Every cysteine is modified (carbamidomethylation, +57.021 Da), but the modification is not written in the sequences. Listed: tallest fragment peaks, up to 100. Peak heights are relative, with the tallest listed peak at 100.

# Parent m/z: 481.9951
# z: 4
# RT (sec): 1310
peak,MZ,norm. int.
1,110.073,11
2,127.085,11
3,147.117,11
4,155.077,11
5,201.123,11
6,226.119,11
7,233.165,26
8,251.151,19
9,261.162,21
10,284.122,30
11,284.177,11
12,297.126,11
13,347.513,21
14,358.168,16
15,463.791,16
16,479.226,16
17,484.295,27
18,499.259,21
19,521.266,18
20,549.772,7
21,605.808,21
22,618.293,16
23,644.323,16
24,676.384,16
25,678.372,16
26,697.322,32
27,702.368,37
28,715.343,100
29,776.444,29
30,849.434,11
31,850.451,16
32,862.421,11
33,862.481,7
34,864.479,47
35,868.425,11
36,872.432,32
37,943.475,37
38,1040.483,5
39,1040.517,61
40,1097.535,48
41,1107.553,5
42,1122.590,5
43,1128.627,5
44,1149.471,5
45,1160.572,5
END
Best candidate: LHTFTDIGPADLCSIHK
Probability correct: 99%
Alternative assignments: -
PTMs: only the fixed ones | Calculated mass: 1923.9513 Da | Error: +0.0 ppm | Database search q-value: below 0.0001 | Precursor neutral mass: 1923.951 Da | Stretches of unproven order: L1-H2, T3-F4, T5-D6, D11-L12, S14-I15, H16-K17
Marked peaks: immonium H at 110.073, int. SI at 201.123, int. GPA at 226.119, b2 at 251.151, y2 at 284.177, y9 3+ at 347.513, b6 2+ at 358.168, y4 at 484.295, b4 at 499.259, y11 2+ at 605.808, y5 at 644.323, b6-H2O at 697.322, b6 at 715.343, y7 at 872.432, y8 at 943.475, y9 at 1040.517, y10 at 1097.535

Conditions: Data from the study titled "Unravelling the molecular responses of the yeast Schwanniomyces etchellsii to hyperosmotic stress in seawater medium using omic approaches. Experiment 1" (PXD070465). Recorded for this sample: organism: Schwanniomyces etchellsii; strain: CECT 11406; material: yeast cells. enzyme=trypsin. Instrument | TripleTOF 6600+.